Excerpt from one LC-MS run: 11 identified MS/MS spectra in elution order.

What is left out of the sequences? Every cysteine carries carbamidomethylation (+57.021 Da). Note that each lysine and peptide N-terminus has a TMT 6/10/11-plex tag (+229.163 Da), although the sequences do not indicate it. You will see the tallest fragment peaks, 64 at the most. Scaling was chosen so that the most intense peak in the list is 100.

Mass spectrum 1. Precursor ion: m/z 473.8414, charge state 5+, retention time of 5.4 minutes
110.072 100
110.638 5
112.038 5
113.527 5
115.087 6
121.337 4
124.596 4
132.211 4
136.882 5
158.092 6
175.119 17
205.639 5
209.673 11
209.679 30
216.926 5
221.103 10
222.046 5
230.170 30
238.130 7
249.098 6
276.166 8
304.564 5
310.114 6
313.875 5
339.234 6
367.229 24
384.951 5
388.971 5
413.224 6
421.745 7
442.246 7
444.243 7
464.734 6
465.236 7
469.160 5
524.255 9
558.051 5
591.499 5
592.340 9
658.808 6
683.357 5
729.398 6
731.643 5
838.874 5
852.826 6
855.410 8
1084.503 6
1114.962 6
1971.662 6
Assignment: HPQHLHQQHHGDAAQHTR with an M+1 precursor 98%
Marked peaks:
110.072	immonium H
230.170	cleaved tag
367.229	b(1)
175.119	y(1)
524.255	y(4)-NH3
592.340	b(3)
276.166	y(2)
855.410	y(8)
421.745	b(5)(2+)
158.092	y(1)-NH3
413.224	y(3)
729.398	b(4)
310.114	int(HGD)
339.234	a(1)
683.357	y(6)

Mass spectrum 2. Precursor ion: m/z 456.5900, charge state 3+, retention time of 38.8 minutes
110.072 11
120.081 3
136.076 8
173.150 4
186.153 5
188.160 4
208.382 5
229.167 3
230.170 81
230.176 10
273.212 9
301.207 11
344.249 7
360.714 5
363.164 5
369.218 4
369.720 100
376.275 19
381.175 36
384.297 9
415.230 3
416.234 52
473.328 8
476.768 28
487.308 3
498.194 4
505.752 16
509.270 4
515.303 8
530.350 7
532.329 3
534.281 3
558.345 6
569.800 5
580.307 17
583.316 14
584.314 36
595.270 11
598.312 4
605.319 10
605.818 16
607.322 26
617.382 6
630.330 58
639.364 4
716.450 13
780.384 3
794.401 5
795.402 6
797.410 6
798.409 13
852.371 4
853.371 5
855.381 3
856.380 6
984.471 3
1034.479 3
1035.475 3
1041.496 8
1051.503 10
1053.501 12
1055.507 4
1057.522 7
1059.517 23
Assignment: ADVDVSGPK, carrying a sodium ion in place of a proton (+21.982 Da) at an undetermined site 90%
Marked peaks:
230.170	cleaved tag
416.234	b(2)
476.768	y(7)(2+)
376.275	y(1)
716.450	y(5)
301.207	b(1)
273.212	a(1)
473.328	y(2)
515.303	b(3)
530.350	y(3)
617.382	y(4)
487.308	a(3)
534.281	y(8)(2+)

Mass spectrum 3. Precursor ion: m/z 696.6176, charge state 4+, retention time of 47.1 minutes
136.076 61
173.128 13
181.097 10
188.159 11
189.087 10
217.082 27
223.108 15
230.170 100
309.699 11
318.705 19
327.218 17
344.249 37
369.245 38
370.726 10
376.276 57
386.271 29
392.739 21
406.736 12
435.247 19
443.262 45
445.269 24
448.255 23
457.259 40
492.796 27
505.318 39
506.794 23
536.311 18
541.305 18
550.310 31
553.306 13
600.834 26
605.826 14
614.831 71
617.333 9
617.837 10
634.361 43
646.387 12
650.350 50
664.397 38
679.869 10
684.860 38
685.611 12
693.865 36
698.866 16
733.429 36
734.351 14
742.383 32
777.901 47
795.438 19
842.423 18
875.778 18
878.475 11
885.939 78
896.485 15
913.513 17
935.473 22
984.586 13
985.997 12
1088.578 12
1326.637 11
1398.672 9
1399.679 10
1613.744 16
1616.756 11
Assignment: RPPTMTVSEASYQSERVEEK with an M+1 precursor 99%
Marked peaks:
230.170	cleaved tag
885.939	y(13)(2+)
614.831	b(9)(2+)
136.076	immonium Y
376.276	y(1)
650.350	b(10)(2+)
777.901	y(11)(2+)
634.361	y(3)
457.259	b(6)(2+)
505.318	y(2)
684.860	b(11)-H2O(2+)
664.397	b(4)-NH3
693.865	b(11)(2+)
733.429	y(4)
742.383	y(10)(2+)
550.310	b(8)(2+)
386.271	b(1)
217.082	int(SE)
445.269	y(5)(2+)
506.794	b(7)(2+)
448.255	b(6)-H2O(2+)
935.473	y(14)(2+)
795.438	b(5)-NH3
541.305	b(8)-H2O(2+)
842.423	y(12)(2+)
913.513	b(6)
698.866	y(9)(2+)
896.485	b(6)-NH3
605.826	b(9)-H2O(2+)
553.306	y(7)(2+)
985.997	y(15)(2+)
1088.578	y(7)-NH3
406.736	b(5)(2+)
189.087	int(SE-CO)
617.837	y(8)(2+)+i
617.333	y(8)(2+)

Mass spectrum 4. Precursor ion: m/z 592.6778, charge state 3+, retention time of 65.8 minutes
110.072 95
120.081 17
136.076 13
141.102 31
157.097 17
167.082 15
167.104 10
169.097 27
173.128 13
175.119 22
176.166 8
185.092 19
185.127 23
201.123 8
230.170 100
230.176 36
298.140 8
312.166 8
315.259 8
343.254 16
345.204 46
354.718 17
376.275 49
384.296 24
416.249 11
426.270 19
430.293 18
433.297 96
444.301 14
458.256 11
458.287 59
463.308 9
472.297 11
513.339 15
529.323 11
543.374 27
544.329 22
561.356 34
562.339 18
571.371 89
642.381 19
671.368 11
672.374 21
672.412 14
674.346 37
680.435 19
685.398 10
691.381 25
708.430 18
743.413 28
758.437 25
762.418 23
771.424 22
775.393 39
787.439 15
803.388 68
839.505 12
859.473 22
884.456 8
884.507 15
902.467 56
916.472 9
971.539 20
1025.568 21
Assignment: ITVEDDVGGVQGK with an M+1 precursor 90%
Marked peaks:
230.170	cleaved tag
433.297	y(2)
902.467	b(6)
376.275	y(1)
561.356	y(3)
543.374	b(3)
544.329	y(3)-NH3
971.539	y(8)-NH3
343.254	b(1)
787.439	b(5)
444.301	b(2)
672.412	b(4)
315.259	a(1)
884.456	b(6)-H2O

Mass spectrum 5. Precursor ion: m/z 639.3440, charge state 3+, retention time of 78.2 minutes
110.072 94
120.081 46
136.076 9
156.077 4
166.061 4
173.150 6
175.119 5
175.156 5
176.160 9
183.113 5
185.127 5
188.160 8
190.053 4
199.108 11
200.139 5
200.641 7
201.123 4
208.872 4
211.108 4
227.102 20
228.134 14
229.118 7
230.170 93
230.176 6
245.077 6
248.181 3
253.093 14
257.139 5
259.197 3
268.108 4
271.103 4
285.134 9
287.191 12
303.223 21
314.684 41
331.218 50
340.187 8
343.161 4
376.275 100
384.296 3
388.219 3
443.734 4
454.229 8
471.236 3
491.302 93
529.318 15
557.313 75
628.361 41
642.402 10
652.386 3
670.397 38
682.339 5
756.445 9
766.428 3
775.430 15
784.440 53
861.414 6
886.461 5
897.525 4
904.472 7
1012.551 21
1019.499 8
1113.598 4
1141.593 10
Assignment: TPELNLDQ[Deamidated]FHDK 99%
Marked peaks:
376.275	y(1)
110.072	immonium H
230.170	cleaved tag
491.302	y(2)
557.313	b(3)
784.440	b(5)
331.218	b(1)
120.081	immonium F
628.361	y(3)
314.684	y(3)(2+)
670.397	b(4)
1012.551	b(7)
303.223	a(1)
227.102	int(PE)
529.318	a(3)
775.430	y(4)
228.134	int(LN)
253.093	int(HD)
199.108	int(PE-CO)
1141.593	b(8)
642.402	a(4)
756.445	a(5)
285.134	int(FH)
1019.499	y(6)
454.229	int(PELN)
340.187	int(PEL)
229.118	int(LD)
904.472	y(5)
245.077	int(DQ[Deamidated])
257.139	int(FH-CO)
682.339	int(PELNLD)
886.461	y(5)-H2O
200.139	int(LN-CO)
443.734	y(5)-H2O(2+)
897.525	b(6)
343.161	int(NLD)
1113.598	a(8)
201.123	int(LD-CO)
388.219	y(4)(2+)
766.428	b(5)-H2O
652.386	b(4)-H2O

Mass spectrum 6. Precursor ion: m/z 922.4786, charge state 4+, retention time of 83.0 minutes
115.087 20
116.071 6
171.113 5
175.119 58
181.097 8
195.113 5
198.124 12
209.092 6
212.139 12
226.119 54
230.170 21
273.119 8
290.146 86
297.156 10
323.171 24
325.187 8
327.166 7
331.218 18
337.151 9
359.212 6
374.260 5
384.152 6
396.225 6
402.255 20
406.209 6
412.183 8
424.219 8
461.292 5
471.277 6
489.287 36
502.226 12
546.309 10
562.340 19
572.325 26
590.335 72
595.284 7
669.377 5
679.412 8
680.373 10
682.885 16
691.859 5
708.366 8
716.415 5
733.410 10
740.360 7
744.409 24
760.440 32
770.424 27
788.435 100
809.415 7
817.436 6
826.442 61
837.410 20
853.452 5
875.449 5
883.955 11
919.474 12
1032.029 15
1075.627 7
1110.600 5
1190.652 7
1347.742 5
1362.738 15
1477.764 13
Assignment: TASTPTPPQTGGGLEPQAN[Deamidated]GETPQVAVIVRPDDR 90%
Marked peaks:
788.435	b(6)
290.146	y(2)
590.335	b(4)
826.442	y(15)(2+)
175.119	y(1)
226.119	int(PQ)
489.287	b(3)
760.440	a(6)
770.424	b(6)-H2O
572.325	b(4)-H2O
323.171	int(PPQ)
230.170	cleaved tag
402.255	b(2)
562.340	a(4)
331.218	b(1)
682.885	y(12)(2+)
1032.029	y(19)(2+)
919.474	y(17)(2+)
198.124	int(PQ-CO)
502.226	y(4)
883.955	y(16)(2+)
297.156	int(PQA)
733.410	y(13)(2+)
412.183	int(PQAN[Deamidated])
424.219	int(TPPQ)
325.187	int(PQV)
273.119	y(2)-NH3
327.166	int(PQT)
396.225	int(PQVA)
471.277	b(3)-H2O
817.436	y(15)-H2O(2+)
171.113	int(GL)
853.452	y(7)-NH3
669.377	b(5)-H2O
195.113	int(PP)
875.449	y(16)-NH3(2+)
461.292	a(3)
1110.600	b(9)
1347.742	y(12)-NH3
374.260	a(2)

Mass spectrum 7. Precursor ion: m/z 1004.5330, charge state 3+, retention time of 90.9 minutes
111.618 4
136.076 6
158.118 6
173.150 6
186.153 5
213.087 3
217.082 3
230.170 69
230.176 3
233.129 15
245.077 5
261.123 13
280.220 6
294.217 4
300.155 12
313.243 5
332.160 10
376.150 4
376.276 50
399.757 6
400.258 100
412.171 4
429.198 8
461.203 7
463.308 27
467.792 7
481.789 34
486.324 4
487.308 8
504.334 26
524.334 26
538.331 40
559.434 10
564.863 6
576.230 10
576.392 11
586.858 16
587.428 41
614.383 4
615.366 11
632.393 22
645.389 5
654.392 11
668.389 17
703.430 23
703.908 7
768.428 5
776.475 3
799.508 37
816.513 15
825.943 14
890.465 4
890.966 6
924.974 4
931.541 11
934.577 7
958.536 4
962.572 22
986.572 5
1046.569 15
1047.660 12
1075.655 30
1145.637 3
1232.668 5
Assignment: KPDYLPYAEDESVDDLAQQK 99%
Marked peaks:
400.258	b(3)(2+)
230.170	cleaved tag
376.276	y(1)
587.428	b(1)
538.331	b(5)(2+)
799.508	b(3)
481.789	b(4)(2+)
1075.655	b(5)
504.334	y(2)
703.430	y(4)
632.393	y(3)
962.572	b(4)
668.389	b(7)(2+)
586.858	b(6)(2+)
233.129	int(PY-CO)
816.513	y(5)
1046.569	y(7)
825.943	b(10)(2+)
261.123	int(PY)
1047.660	a(5)
300.155	int(DLA)
931.541	y(6)
615.366	y(3)-NH3
559.434	a(1)
576.230	int(PYAED)
332.160	int(PYA)
487.308	y(2)-NH3
703.908	b(8)(2+)
934.577	a(4)
461.203	int(PYAE)
890.966	b(11)(2+)+i
136.076	immonium Y
1232.668	y(9)
245.077	int(ED)
768.428	b(9)(2+)
376.150	int(PDY)
890.465	b(11)(2+)
294.217	b(1)(2+)
486.324	y(2)-H2O
924.974	b(12)-H2O(2+)
614.383	y(3)-H2O
213.087	int(PD)
1145.637	y(8)
217.082	int(ES)

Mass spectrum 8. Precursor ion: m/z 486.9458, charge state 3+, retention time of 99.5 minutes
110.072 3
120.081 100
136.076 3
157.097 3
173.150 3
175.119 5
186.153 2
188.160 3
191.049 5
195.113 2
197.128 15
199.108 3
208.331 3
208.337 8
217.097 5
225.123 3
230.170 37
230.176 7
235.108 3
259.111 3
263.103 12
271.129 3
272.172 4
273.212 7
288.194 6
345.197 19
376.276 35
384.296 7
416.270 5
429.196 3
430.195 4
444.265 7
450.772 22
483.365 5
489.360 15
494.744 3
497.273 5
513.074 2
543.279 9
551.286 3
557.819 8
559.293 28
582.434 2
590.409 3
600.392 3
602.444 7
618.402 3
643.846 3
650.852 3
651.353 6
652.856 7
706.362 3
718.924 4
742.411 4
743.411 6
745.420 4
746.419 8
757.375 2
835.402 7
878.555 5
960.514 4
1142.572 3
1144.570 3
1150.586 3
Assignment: DVDFELIK + a sodium ion in place of a proton (+21.982 Da) (site open) 90%
Marked peaks:
120.081	immonium F
230.170	cleaved tag
376.276	y(1)
559.293	b(3)
450.772	y(5)(2+)
345.197	b(1)
489.360	y(2)
263.103	int(DF)
557.819	y(7)(2+)
444.265	b(2)
602.444	y(3)
416.270	a(2)
706.362	b(4)
235.108	int(DF-CO)

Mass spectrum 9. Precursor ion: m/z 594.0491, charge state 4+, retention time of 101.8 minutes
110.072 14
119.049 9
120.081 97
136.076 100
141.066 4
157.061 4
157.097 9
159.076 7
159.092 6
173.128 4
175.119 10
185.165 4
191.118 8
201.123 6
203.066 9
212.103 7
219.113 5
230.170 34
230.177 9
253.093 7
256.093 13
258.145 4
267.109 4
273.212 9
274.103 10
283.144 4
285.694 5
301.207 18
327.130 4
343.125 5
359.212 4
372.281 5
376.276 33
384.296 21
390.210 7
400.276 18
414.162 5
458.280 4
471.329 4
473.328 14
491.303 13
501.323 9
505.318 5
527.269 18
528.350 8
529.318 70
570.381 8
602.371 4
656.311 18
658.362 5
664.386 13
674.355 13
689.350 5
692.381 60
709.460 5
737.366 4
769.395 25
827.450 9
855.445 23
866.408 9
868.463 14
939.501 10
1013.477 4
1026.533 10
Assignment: AVEYYFASDASAVIEHTNR with an M+1 precursor 99%
Marked peaks:
136.076	immonium Y
120.081	immonium F
529.318	b(3)
692.381	b(4)
230.170	cleaved tag
769.395	y(6)
855.445	b(5)
656.311	y(5)
527.269	y(4)
301.207	b(1)
400.276	b(2)
868.463	y(7)
110.072	immonium H
256.093	int(ASD-H2O)
664.386	a(4)
1026.533	y(9)
175.119	y(1)
274.103	int(ASD)
939.501	y(8)
501.323	a(3)
203.066	int(SD)
827.450	a(5)
273.212	a(1)
191.118	int(FA-CO)
159.076	int(AS)
390.210	y(3)
372.281	a(2)
219.113	int(FA)
267.109	int(EH)
141.066	int(AS-H2O)
258.145	int(SAV)

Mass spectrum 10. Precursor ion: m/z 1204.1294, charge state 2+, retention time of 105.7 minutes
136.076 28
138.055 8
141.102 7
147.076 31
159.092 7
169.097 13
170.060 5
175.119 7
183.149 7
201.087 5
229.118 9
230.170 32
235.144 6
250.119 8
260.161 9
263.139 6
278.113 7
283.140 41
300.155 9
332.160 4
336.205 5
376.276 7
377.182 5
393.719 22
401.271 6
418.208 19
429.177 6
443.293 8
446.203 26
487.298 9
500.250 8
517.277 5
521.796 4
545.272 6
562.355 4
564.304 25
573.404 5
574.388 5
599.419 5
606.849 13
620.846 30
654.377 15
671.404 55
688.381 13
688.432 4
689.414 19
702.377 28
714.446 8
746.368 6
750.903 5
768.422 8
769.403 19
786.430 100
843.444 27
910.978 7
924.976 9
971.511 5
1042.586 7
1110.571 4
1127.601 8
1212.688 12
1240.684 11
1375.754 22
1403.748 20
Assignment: GRLDN[Deamidated]GQVGLYPANYVEAIQ 98%
Marked peaks:
786.430	b(5)
671.404	b(4)
283.140	int(PAN)
230.170	cleaved tag
147.076	y(1)
620.846	b(10)(2+)
702.377	b(11)(2+)
136.076	immonium Y
446.203	int(YPAN)
1375.754	a(11)
1403.748	b(11)
769.403	b(5)-NH3
654.377	b(4)-NH3
169.097	int(PA)
1212.688	a(10)
1240.684	b(10)
300.155	int(VEA)
924.976	b(15)(2+)
260.161	y(2)
229.118	int(LD)
768.422	b(5)-H2O
250.119	int(NY-CO)
443.293	b(2)
1127.601	b(9)
141.102	int(PA-CO)
278.113	int(NY)
545.272	int(PANYV)
235.144	int(YV-CO)
263.139	int(YV)
377.182	int(NYV)
971.511	b(7)
750.903	b(12)(2+)
201.087	int(EA)
1110.571	b(9)-NH3
332.160	int(YPA)

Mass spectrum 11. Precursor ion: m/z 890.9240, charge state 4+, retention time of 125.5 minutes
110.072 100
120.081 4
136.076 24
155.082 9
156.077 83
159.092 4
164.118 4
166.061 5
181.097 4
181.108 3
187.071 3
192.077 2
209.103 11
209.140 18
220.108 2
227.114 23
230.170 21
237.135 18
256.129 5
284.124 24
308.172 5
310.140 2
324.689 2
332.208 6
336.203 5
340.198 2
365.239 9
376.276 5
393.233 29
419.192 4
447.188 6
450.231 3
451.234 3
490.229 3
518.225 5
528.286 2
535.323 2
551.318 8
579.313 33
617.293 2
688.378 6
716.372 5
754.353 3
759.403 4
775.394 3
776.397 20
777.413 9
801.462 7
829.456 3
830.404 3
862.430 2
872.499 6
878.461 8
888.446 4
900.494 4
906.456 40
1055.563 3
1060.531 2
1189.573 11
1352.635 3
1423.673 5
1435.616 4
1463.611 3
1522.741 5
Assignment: YWPTEPGEYAVHVICDDEDIRDSPFIAH 99%
Marked peaks:
110.072	immonium H
156.077	y(1)
906.456	b(5)
579.313	b(2)
393.233	b(1)
136.076	immonium Y
284.124	int(EPG)
227.114	y(2)
230.170	cleaved tag
237.135	int(VH)
209.140	int(VH-CO)
1189.573	b(8)
209.103	y(2)-H2O
155.082	int(PG)
365.239	a(1)
777.413	b(4)
551.318	a(2)
878.461	a(5)
447.188	int(PGEY)
1522.741	b(11)
518.225	int(PGEYA)
1423.673	b(10)
336.203	int(VHV)
308.172	int(AVH)
759.403	b(4)-H2O
888.446	b(5)-H2O
159.092	immonium W
120.081	immonium F
1055.563	y(9)
1352.635	b(9)
830.404	b(12)(2+)
187.071	int(GE)
1060.531	b(7)
528.286	y(9)(2+)
617.293	int(PGEYAV)
340.198	y(3)

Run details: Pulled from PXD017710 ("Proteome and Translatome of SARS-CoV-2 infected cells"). Sample from Homo sapiens. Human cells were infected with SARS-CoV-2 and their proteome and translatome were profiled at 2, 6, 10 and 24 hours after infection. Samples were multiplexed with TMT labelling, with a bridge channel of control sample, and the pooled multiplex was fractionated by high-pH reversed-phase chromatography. Recorded for this sample: run type: fraction series; material: cells; fraction: 3. Digested with trypsin. Instrument = Q Exactive HF; fragmentation = HCD.